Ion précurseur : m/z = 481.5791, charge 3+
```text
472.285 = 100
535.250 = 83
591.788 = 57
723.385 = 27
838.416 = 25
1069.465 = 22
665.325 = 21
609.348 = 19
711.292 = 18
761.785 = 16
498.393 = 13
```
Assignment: IFLGC[Propionamide]DNHPLSR (confidence 75%); another sequence or form (confidence 25%)
Precursor neutral mass: 1441.715 Da
Fragment annotation:
472.285 → y4
535.250 → y9^2
591.788 → y10^2
609.348 → y5
665.325 → y11^2
723.385 → y6
838.416 → y7
1069.465 → y9

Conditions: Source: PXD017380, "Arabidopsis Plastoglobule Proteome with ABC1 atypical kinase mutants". The biological material was derived from Arabidopsis thaliana. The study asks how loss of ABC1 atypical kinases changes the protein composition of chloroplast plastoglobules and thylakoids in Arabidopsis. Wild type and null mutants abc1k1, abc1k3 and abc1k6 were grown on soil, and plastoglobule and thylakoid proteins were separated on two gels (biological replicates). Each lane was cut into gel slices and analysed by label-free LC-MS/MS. Conditions of this sample: strain: Col-0; time: 2.5 weeks growth; medium: soil, 16 hour photoperiod. Protein digestion was performed with trypsin. MS/MS acquired on Q Exactive.